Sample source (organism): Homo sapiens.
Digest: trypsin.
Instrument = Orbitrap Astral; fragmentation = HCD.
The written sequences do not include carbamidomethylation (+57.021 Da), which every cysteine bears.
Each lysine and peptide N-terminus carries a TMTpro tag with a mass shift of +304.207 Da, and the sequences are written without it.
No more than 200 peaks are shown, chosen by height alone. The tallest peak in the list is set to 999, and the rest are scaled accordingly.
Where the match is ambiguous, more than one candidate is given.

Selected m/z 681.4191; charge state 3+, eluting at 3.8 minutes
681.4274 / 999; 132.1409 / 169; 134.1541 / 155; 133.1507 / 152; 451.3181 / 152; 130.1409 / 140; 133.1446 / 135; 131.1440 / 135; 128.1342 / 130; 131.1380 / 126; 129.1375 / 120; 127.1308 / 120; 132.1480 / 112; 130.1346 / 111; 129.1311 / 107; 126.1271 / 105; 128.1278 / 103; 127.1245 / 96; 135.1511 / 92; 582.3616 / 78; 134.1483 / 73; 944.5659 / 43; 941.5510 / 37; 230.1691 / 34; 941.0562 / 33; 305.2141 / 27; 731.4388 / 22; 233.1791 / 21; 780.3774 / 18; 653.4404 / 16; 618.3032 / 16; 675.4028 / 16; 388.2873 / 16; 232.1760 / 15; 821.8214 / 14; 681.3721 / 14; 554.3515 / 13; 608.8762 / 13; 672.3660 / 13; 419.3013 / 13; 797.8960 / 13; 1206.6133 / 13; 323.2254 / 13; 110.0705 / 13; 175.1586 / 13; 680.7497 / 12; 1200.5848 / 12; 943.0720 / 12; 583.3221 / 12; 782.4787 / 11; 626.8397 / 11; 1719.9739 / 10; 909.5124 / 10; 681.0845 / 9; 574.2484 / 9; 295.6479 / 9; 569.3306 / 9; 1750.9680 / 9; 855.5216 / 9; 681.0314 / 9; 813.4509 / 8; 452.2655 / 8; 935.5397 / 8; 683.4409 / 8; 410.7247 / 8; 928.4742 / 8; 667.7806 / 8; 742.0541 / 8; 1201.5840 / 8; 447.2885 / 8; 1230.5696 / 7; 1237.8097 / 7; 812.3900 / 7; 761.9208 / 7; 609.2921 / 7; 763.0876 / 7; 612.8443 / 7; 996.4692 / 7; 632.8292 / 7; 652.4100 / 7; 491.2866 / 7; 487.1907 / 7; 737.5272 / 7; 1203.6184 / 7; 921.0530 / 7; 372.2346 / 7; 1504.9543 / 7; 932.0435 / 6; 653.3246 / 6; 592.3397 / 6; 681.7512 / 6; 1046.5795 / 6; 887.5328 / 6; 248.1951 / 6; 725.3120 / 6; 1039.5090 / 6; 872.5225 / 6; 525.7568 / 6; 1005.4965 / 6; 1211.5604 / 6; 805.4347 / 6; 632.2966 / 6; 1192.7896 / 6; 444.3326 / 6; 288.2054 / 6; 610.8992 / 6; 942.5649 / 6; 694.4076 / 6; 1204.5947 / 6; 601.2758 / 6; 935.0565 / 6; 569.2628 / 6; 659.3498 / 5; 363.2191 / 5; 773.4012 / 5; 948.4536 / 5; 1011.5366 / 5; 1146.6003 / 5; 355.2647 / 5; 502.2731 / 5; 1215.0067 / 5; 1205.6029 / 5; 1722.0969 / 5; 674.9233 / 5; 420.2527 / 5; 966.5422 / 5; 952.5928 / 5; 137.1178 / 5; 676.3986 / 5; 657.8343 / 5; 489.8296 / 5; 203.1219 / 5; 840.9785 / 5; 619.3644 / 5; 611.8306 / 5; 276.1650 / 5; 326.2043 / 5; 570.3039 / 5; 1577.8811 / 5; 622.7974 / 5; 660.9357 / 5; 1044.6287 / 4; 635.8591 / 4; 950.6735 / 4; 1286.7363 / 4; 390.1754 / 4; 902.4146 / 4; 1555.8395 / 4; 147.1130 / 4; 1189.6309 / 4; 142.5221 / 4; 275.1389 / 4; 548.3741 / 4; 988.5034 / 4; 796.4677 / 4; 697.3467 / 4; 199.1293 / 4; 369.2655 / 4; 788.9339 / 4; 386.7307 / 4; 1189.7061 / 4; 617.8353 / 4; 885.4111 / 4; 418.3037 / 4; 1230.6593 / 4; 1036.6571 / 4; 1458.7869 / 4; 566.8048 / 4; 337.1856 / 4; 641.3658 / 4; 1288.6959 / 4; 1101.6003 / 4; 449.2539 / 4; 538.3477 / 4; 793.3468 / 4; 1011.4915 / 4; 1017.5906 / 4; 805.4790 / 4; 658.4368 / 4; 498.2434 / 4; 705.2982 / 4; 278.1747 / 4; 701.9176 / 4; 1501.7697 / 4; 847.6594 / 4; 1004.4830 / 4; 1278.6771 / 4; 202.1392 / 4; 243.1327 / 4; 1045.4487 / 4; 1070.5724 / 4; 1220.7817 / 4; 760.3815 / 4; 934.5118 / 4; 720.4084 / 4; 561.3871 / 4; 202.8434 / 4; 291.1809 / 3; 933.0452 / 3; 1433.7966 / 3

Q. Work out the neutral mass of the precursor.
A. From (m/z − 1.00728) × 3 we get 2041.235 Da.

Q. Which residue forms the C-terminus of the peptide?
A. Residue: lysine (K).

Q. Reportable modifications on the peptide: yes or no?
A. The answer is no.

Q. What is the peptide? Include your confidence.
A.
1. KIQELQNEK (prob. 95%)

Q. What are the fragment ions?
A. 126.1271 -> reporter; 127.1245 -> reporter; 127.1308 -> reporter; 128.1278 -> reporter; 128.1342 -> reporter; 129.1311 -> reporter; 129.1375 -> reporter; 130.1346 -> reporter; 130.1409 -> reporter; 131.1380 -> reporter; 131.1440 -> reporter; 132.1409 -> reporter; 132.1480 -> reporter; 133.1446 -> reporter; 133.1507 -> reporter; 134.1483 -> reporter; 134.1541 -> reporter; 135.1511 -> reporter; 305.2141 -> cleaved tag; 369.2655 -> b1^2; 451.3181 -> y1; 489.8296 -> b3^2; 554.3515 -> b4^2; 610.8992 -> b5^2; 674.9233 -> b6^2; 675.4028 -> prec-H2O^3; 694.4076 -> y3; 737.5272 -> b1; 796.4677 -> b8^2; 805.4347 -> y4-NH3; 935.5397 -> y5; 950.6735 -> a3; 1046.5795 -> y6-H2O; 1192.7896 -> a5; 1220.7817 -> b5; 1288.6959 -> y8-NH3

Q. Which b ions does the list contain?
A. b1, b3, b4, b5, b6 and b8.

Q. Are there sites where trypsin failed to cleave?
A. 1 skipped, after K1.

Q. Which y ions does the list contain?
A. y1, y3 and y5.